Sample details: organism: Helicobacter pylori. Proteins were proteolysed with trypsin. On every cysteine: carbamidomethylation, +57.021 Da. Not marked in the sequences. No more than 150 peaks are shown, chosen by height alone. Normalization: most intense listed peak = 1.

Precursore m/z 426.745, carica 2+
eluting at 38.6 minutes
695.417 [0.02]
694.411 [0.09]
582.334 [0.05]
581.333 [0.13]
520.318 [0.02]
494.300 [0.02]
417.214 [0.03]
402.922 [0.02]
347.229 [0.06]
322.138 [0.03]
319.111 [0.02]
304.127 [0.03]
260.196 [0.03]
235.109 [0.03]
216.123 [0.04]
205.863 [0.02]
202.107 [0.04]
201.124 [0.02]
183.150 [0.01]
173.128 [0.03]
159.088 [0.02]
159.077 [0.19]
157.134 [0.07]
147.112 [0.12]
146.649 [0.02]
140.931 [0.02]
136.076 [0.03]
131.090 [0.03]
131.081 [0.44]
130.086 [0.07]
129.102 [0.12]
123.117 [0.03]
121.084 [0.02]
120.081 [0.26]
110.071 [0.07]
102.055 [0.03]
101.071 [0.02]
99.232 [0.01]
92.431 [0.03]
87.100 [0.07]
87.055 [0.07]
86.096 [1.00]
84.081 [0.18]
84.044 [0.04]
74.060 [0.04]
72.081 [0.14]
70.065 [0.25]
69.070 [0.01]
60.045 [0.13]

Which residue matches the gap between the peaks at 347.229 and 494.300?
Difference 147.071, in line with phenylalanine (F) (residue mass 147.068).

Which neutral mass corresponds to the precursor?
The m/z less the proton mass (1.00728), all multiplied by 2, is 851.475 Da.

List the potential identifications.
{"SALSFSLK": 0.99}

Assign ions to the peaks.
[(86.096, "L/I immonium"), (131.081, "a2+"), (120.081, "F immonium"), (159.077, "b2+"), (84.081, "K-NH3 immonium"), (60.045, "a1+"), (581.333, "y5+"), (147.112, "y1+"), (129.102, "y1-H2O+"), (694.411, "y6+"), (87.100, "L/I immonium 13C"), (130.086, "y1-NH3+"), (347.229, "y3+"), (582.334, "y5+ 13C"), (260.196, "y2+"), (235.109, "internal SF"), (322.138, "internal SFS"), (173.128, "internal LS-CO"), (304.127, "internal SFS-H2O"), (494.300, "y4+"), (695.417, "y6+ 13C"), (121.084, "F immonium 13C"), (201.124, "internal LS")]

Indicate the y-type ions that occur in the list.
y1, y2, y3, y4, y5 and y6.